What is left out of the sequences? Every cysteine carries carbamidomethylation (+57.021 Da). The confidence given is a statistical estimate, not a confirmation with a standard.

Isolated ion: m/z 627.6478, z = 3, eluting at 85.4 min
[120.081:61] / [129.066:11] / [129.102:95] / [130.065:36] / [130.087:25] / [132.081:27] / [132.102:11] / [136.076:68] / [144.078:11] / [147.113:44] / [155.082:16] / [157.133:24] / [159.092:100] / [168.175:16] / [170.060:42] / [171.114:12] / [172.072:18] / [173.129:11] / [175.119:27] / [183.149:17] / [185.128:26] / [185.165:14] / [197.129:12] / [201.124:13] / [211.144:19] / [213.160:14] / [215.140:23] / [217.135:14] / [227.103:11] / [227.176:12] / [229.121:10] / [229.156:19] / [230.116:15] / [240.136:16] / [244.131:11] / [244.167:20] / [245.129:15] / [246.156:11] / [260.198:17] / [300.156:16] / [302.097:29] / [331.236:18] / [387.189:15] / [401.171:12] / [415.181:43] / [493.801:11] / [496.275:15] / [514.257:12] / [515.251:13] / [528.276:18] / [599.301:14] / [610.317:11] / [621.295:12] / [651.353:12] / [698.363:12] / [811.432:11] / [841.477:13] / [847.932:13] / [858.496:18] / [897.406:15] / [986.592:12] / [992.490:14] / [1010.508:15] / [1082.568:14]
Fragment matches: y1 +K (147.113), y2 +L (260.198), y7 (858.496), y8 +K (986.592), y8++ (493.801), y14++ (847.932), y1-H2O (129.102), y1-NH3 (130.087), y7-NH3 (841.477), Imm-Y (136.076), Imm-W (159.092)
Plausible peptides:
* WSDYEDVKQELEVLK (0.90)
Elemental formula: C85H129N19O29; Calculated mass: 1879.9204 Da; Precursor error: +0.6 ppm; Matched intensity: 31%; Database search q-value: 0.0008; Residues the ladder does not order: S2-V7, Q9-V13

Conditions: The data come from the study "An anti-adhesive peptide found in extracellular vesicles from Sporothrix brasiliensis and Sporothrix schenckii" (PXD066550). Sample organism: Sporothrix sp. Digested with trypsin. The mass spectrometer used was Orbitrap Exploris 480, with HCD as the fragmentation method.